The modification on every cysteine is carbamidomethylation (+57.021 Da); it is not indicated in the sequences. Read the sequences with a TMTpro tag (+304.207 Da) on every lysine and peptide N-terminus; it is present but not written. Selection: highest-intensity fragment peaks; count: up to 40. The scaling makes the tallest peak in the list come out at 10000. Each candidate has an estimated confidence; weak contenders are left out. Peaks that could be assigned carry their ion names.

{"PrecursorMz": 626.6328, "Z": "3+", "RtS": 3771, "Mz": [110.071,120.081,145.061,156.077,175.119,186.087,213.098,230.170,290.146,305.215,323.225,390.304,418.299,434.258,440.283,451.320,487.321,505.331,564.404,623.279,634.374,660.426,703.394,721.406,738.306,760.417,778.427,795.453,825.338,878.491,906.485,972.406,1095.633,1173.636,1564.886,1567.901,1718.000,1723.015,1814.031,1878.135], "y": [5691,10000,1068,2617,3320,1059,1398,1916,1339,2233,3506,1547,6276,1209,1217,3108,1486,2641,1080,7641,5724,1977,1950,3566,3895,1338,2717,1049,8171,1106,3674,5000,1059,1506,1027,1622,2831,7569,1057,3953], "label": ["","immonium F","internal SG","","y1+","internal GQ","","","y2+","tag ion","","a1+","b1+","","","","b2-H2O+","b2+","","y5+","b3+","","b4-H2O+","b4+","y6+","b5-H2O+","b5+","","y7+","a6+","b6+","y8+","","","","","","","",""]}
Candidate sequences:
1. ISESGQFSDGFEDR, very strong
Modified residues: only the fixed ones
Calculated mass: 1876.8764 Da
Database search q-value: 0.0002
Stretches of unproven order: G10-E12

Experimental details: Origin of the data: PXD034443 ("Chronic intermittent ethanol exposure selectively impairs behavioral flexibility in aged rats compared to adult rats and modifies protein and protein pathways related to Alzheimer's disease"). Species: Rattus norvegicus. The sample: material: hippocampus; time: young adult (8 weeks old at start); tmt mix: ethanol gavage and water gavage rats; fraction: 12. Protease: trypsin. The experiment used Q Exactive HF as its mass spectrometer.